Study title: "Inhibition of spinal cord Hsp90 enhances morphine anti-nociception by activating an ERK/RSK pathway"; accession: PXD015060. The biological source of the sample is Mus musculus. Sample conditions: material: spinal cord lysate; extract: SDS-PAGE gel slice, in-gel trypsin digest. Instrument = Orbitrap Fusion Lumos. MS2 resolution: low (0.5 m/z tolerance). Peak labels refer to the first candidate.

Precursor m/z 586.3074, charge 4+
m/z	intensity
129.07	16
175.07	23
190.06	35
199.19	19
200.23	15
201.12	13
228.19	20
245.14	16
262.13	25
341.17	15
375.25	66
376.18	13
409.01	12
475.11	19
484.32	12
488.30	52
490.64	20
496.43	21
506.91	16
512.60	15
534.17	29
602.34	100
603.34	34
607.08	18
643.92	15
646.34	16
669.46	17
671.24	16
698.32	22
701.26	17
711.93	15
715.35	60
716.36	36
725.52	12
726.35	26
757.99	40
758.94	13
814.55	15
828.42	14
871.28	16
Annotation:
175.07  y1
262.13  y2
375.25  y3
488.30  y4
602.34  y5
715.35  y6
828.42  y7
190.06  b1
671.24  b5
643.92  b11(2+)
701.26  b12(2+)
757.99  b13(2+)
814.55  b14(2+)
245.14  y2-NH3 or y4(2+)
376.18  y3+i
603.34  y5+i
716.36  y6+i
Candidate: (+42.01)-M(+15.99)ESHKPSTSKDDLILNIISR
Confidence: 0.70
Also possible: M(+15.99)ESHKPSTSK(+42.01)DDLILNIISR, probability 0.20; M(+15.99)ESHK(+42.01)PSTSKDDLILNIISR, probability 0.10
Positional isomers that this scan does not fully resolve.
Protein: Transmembrane protein 126A (Tmem126a, Q9D8Y1)
Species: Mus musculus